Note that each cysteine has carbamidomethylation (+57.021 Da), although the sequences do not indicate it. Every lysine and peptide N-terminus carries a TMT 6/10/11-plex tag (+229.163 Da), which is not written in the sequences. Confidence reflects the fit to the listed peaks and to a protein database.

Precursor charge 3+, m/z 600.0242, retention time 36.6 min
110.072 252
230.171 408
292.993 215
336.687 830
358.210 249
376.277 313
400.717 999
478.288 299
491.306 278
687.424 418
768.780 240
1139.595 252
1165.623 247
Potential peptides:
* TFHGAGIVVPVDK, probability 0.99
Modifications: only the fixed ones
Formula: C78[13C]8H138N18[15N]2O21
Precursor error: -2.6 ppm
Matched intensity: 76%
Backbone bonds with an ion: 6 of 12
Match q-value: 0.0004
Taxon: Danio rerio
Measured neutral mass: 1797.051 Da
Order not fixed by the main ion series: T1-F2, H3-G4, A5-G6, I7-V9, P10-V11
Assignments: imm. H (110.072), tag ion (230.171), b4++ (336.687), y1+ (376.277), b6++ (400.717), b2+ (478.288), y2+ (491.306), y4+ (687.424)

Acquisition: Organism(s): Danio rerio. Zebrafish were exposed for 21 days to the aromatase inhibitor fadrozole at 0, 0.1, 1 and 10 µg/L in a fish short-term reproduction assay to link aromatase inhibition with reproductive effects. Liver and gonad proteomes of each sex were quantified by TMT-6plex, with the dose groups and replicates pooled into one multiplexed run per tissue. The sample: material: testis; time: 21 days exposure. Proteins were proteolysed with trypsin. Measured on Q Exactive.